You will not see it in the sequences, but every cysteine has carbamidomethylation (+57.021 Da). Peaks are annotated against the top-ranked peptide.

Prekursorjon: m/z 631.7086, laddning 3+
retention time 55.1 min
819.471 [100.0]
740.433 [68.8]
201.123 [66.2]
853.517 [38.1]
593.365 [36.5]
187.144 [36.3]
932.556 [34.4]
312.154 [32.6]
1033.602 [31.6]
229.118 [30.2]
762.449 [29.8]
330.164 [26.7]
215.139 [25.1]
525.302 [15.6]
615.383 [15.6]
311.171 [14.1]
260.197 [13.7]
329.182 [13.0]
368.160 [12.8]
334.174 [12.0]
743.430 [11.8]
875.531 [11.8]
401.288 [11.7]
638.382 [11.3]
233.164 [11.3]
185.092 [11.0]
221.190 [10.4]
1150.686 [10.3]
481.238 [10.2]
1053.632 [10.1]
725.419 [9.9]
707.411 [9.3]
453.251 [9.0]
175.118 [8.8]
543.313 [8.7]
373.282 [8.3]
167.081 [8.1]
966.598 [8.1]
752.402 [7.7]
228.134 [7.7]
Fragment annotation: int. SP-H2O at 167.081, int. SP at 185.092, y3^2 at 187.144, int. LS at 201.123, b2 at 215.139, int. NL at 228.134, y2 at 260.197, b3-H2O at 311.171, b3-NH3 at 312.154, b3 at 329.182, int. GYL at 334.174, int. FGY at 368.160, y3 at 373.282, b5-H2O at 525.302, b5 at 543.313, y5 at 593.365, b6-H2O at 638.382, b7-H2O at 725.419, y6 at 740.433, b7 at 743.430, y7 at 853.517, y8 at 966.598, y9 at 1053.632, y10 at 1150.686
Peptide: ITNLTLSPSIIFGYLLK
Estimated confidence: 99%
Other contenders: none close
Modifications: none; Chemical formula: C91H149N19O24; Calculated monoisotopic mass: 1892.1023 Da; Precursor mass error: +0.9 ppm; Backbone bonds with an ion: 11 of 16; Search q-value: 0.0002; Neutral mass: 1892.104 Da
Likely interfering peptide: DITLGFVDLLR, 2+, precursor 631.36. Ions: y1 at 175.118, b2 at 229.118, b3 at 330.164, y3 at 401.288, y5 at 615.383, y6 at 762.449, y7 at 819.471, y8 at 932.556, y9 at 1033.602

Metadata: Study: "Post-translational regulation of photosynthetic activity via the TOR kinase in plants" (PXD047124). Taxonomy: Nicotiana benthamiana. Conditions of this sample: material: leaf; treatment: biotin labelling; time: 30 min; extract: streptavidin enrichment of biotinylated proteins. enzyme=trypsin. The spectra come from Q Exactive, and fragmentation was by HCD.